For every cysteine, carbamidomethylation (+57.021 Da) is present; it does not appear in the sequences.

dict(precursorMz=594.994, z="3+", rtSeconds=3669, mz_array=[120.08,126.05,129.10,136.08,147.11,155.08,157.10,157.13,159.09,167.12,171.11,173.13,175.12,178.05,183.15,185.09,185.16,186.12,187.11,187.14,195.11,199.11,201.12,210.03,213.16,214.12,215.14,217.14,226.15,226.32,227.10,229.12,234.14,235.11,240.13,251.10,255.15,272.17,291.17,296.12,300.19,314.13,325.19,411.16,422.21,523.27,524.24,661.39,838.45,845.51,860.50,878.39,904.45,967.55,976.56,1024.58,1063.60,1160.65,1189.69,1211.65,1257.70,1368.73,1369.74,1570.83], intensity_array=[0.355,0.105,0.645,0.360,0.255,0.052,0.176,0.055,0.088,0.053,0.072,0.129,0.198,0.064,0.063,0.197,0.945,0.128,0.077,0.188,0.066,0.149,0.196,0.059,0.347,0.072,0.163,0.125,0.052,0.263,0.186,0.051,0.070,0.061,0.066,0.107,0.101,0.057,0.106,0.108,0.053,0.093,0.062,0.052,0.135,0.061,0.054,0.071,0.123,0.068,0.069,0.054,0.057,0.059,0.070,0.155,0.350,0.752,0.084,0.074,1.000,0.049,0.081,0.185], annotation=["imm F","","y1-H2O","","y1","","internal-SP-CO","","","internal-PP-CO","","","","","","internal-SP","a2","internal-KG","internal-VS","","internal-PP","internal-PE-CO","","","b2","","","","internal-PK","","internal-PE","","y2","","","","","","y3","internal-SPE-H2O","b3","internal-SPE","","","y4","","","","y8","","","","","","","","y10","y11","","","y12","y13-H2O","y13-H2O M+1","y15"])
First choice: LVSPEPPPKGFLVMGSK (90%)
Modified residues: none
Calculated mass: 1781.9750 Da
Bonds covered: 10 of 16
Precursor neutral mass: 1781.960 Da
Stretches of unproven order: L1-V2, P4-E5, P8-K9, G10-V13

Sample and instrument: Sample from Rattus norvegicus. Experimental condition: strain: Brown Norway; material: visual cortex. The protein sample was treated with trypsin for digestion. The measurements were made on Orbitrap Exploris 480.